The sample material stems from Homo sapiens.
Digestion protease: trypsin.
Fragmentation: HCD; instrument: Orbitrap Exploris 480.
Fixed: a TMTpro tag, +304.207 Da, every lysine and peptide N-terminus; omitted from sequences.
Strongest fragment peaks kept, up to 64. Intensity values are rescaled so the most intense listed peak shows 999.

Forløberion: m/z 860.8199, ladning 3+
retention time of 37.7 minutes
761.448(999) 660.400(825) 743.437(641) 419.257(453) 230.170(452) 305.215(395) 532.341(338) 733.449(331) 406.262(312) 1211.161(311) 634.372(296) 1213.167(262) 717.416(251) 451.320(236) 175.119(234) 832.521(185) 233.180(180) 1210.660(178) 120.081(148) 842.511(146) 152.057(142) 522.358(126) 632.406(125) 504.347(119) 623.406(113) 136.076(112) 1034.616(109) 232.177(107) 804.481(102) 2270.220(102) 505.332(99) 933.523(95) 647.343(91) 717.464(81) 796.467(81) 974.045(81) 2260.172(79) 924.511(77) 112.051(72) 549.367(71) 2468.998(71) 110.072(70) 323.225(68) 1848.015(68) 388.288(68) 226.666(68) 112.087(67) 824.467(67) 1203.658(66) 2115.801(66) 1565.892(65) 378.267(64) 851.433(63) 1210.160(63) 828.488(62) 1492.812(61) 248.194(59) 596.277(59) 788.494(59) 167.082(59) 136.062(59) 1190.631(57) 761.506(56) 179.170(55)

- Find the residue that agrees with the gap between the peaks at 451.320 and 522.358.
  Here the gap is 71.038, a match for alanine (A) with its residue mass of 71.037.

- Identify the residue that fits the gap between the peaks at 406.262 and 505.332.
  A residue mass of 99.068, that of valine (V), matches the observed gap of 99.070.

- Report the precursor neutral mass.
  The value is 2579.438 Da, the product of (m/z − 1.00728) and 3.

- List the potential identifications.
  {"TVEVAEGEAVRTPQSVTAK": "confident"}

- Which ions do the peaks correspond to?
  y1 +K 451.320 | y2 +A 522.358 | y3 +T 623.406 | y7 1034.616 | y13++ 824.467 | y15 +AE 1848.015 | y15++ 924.511 | y16++ +V 974.045 | b1 +T 406.262 | b2 +V 505.332 | b3 +E 634.372 | b4 +V 733.449 | b5 +A 804.481 | b6 +E 933.523 | b9 +GEA 1190.631 | y2-H2O 504.347 | a1 378.267 | R-NH3 immonium 112.087 | intact tag 305.215